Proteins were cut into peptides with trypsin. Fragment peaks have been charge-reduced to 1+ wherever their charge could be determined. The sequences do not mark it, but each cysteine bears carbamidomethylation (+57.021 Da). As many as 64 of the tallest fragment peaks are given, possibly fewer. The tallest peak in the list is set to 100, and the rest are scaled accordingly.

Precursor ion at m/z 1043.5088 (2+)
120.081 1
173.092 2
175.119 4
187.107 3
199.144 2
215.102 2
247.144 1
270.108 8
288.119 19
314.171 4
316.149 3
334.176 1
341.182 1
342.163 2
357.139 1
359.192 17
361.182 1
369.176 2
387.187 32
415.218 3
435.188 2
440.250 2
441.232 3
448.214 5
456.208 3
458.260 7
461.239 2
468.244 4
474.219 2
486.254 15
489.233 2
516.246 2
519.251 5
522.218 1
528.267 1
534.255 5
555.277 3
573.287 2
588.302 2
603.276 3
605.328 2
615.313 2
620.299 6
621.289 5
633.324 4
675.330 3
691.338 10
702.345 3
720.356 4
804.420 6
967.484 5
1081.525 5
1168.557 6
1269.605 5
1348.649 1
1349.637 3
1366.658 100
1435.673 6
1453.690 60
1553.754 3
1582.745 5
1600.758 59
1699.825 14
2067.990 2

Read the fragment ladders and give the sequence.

For precursor m/z 1043.5088 and charge 2+: neutral mass 2085.003 Da.

Start at 19.018 (water plus a proton) and follow the y series from the C-terminus:
y1 175.119: +156.101 = R
y 361.182: +186.063 = possibly W, or A + D, or E + G (order not shown)
y 448.214: +87.032 = S
y 519.251: +71.037 = A
y 620.299: +101.048 = T
y 691.338: +71.039 = A
y 804.420: +113.082 = L/I
y 967.484: +163.064 = Y
y 1081.525: +114.041 = N
y 1168.557: +87.032 = S
y 1269.605: +101.048 = T
y 1366.658: +97.053 = P
y 1453.690: +87.032 = S
y 1600.758: +147.068 = F
y 1699.825: +99.067 = V
From the final y ion to the whole peptide (MH+): 386.19 = residues left unassigned

Stepping through the b ions from the N-terminus, beginning from a proton (1.007):
b2 173.092: +172.085 = possibly A + T (order not shown)
b3 288.119: +115.027 = D
b4 387.187: +99.068 = V
b5 486.254: +99.067 = V
b6 633.324: +147.070 = F
b7 720.356: +87.032 = S

These steps get as far as [172.085]DVVFSPTSNYLATAS[186.063]R, leaving the gaps open. Mass does not tell L from I, so L stands for either.

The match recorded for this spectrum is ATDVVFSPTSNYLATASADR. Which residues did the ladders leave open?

172.085 = AT (calculated 172.085)
186.063 = AD (calculated 186.064)
The peptide's calculated mass is 2085.001 Da.

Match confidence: very high, 99%
Assignments: 120.08 [F immonium], 173.09 [b2], 175.12 [y1], 187.11 [int(DV-CO)], 199.14 [int(VV)], 215.10 [int(DV)], 247.14 [int(VF)], 270.11 [b3-H2O], 288.12 [b3], 314.17 [int(DVV)], 316.15 [int(TDV)], 334.18 [int(VFS)], 359.19 [a4], 361.18 [y3], 369.18 [b4-H2O], 387.19 [b4], 415.22 [int(TDVV)], 448.21 [y4], 458.26 [a5], 461.24 [int(DVVF)], 468.24 [b5-H2O], 486.25 [b5], 519.25 [y5], 603.28 [y6-NH3], 605.33 [a6], 615.31 [b6-H2O], 620.30 [y6], 633.32 [b6], 691.34 [y7], 702.35 [b7-H2O], 720.36 [b7], 804.42 [y8], 967.48 [y9], 1081.53 [y10], 1168.56 [y11], 1269.61 [y12], 1348.65 [y13-H2O], 1349.64 [y13-NH3], 1366.66 [y13], 1435.67 [y14-H2O], 1453.69 [y14], 1582.75 [y15-H2O], 1600.76 [y15], 1699.83 [y16]